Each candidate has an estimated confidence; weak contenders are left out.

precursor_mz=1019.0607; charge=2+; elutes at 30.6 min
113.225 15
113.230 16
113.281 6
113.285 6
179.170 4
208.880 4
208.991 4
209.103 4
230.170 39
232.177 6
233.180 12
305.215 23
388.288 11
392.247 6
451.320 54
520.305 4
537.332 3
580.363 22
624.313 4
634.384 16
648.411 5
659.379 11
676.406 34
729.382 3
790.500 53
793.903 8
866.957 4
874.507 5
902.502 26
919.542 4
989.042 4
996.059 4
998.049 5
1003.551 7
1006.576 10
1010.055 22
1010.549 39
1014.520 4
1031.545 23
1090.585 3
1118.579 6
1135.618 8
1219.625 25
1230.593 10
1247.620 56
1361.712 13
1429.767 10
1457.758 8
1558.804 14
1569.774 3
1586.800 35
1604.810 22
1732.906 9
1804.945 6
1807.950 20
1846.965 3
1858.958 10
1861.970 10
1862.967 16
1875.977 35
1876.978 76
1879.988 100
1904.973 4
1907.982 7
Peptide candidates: {"(tmtpro)-SQRPEESEPLEK(tmtpro)": "high, 99%"}
Molecular formula: C75[13C]14H147N19[15N]4O30; Error: +1.6 ppm; Bond coverage: 9 of 11; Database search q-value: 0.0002; Species: Homo sapiens; Observed mass: 2036.107 Da
Fragment matches: 451.320 -> y1, 580.363 -> y2, 790.500 -> y4, 919.542 -> y5, 1006.576 -> y6, 1135.618 -> y7, 1361.712 -> y9, 392.247 -> b1, 520.305 -> b2, 676.406 -> b3, 902.502 -> b5, 1031.545 -> b6, 1118.579 -> b7, 1247.620 -> b8, 624.313 -> b8^2, 1457.758 -> b10, 729.382 -> b10^2, 1586.800 -> b11, 793.903 -> b11^2, 659.379 -> b3-NH3, 1014.520 -> b6-NH3, 1230.593 -> b8-NH3, 1569.774 -> b11-NH3, 648.411 -> a3, 874.507 -> a5, 1003.551 -> a6, 1090.585 -> a7, 1219.625 -> a8, 1429.767 -> a10, 1558.804 -> a11, 1010.055 -> precursor-H2O^2, 1010.549 -> precursor-NH3^2, 305.215 -> intact tag

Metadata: Recorded for this sample: organism: Homo sapiens; influenza A virus; strain: A549; material: cells; fraction: F14. The peptides result from digestion with trypsin. Spectra were acquired by HCD fragmentation.